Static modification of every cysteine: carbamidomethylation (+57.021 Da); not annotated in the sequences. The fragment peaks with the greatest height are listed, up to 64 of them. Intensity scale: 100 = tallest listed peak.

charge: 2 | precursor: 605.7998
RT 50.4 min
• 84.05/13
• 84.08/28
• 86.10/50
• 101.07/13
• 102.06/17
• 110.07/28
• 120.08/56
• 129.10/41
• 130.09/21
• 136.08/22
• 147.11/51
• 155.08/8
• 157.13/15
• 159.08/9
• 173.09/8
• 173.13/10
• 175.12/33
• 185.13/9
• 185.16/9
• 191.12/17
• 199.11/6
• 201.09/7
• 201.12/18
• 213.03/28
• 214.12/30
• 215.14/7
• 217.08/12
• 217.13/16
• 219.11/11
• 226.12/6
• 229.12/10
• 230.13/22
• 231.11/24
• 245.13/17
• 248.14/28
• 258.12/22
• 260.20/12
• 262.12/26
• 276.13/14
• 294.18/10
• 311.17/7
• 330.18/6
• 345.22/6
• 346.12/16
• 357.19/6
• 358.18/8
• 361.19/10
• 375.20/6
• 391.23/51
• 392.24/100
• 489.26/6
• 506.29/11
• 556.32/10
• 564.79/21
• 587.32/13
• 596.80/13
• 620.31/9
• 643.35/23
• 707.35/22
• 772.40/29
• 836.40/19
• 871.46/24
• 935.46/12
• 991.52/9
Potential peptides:
1. QFVESGAM(+15.99)AVR - very strong, 99%
Mods: oxidation on M8
Molecular formula: C51H83N15O17S
Monoisotopic mass: 1209.5812 Da
Error: +3.2 ppm
Bond coverage: 6 of 10
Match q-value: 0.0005
Labelled peaks: 84.05 imm. E-H2O | 101.07 a1 | 102.06 imm. E | 120.08 imm. F | 175.12 y1 | 248.14 a2 | 258.12 b2-H2O | 276.13 b2 | 345.22 y3 | 357.19 b3-H2O | 358.18 b3-NH3 | 375.20 b3 | 556.32 y6-CH4SO | 596.80 precursor-H2O++ | 620.31 y6 | 643.35 y7-CH4SO | 707.35 y7 | 772.40 y8-CH4SO | 836.40 y8 | 871.46 y9-CH4SO | 935.46 y9

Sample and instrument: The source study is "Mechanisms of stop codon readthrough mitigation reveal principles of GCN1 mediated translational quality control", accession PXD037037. The study covers Caenorhabditis elegans and Homo sapiens. The peptides result from digestion with trypsin. Fragmentation was carried out by HCD, with Q Exactive HF as the instrument.